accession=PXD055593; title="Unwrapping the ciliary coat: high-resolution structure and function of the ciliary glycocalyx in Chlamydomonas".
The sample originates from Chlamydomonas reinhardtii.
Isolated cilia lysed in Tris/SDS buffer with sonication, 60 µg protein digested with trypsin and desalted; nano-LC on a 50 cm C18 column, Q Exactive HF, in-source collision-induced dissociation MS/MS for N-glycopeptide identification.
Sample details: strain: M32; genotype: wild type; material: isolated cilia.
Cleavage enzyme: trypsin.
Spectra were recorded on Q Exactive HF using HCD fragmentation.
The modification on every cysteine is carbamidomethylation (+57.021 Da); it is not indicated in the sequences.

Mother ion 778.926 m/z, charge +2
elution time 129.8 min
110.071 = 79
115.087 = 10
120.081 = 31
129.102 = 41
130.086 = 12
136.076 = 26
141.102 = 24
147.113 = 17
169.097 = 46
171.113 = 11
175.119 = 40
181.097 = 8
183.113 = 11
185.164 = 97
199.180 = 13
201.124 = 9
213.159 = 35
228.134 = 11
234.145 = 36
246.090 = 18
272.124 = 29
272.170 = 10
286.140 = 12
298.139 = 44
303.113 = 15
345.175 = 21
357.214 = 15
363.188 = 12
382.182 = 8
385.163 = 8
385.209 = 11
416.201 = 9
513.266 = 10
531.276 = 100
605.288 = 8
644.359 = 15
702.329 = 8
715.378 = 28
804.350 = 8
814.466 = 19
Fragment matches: 147.113: y1 +K, 234.145: y2 +S, 363.188: y3 +E, 531.276: y5 +PA, 644.359: y6 +L, 814.466: y8 +GL, 213.159: b2 +IV, 385.209: b4 +GD, 129.102: y1-H2O, 130.086: y1-NH3, 345.175: y3-H2O, 513.266: y5-H2O, 185.164: a2, 357.214: a4, 272.124: internal VGD, 286.140: internal GDL, 298.139: internal PAE, 303.113: internal NMG
Top candidate: IVGDLNMGLLPAESK, high
Elemental formula: C68H117N17O22S
Bonds covered: 8 of 14
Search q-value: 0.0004
Source protein: Calponin-homology (CH) domain-containing protein (CHLRE_17g704300v5, A0A2K3CP55)
Protein positions: 111-125
Organism: Chlamydomonas reinhardtii
Order not shown by the fragments: I1-V2, G3-D4, L5-M7, G8-L9, P11-A12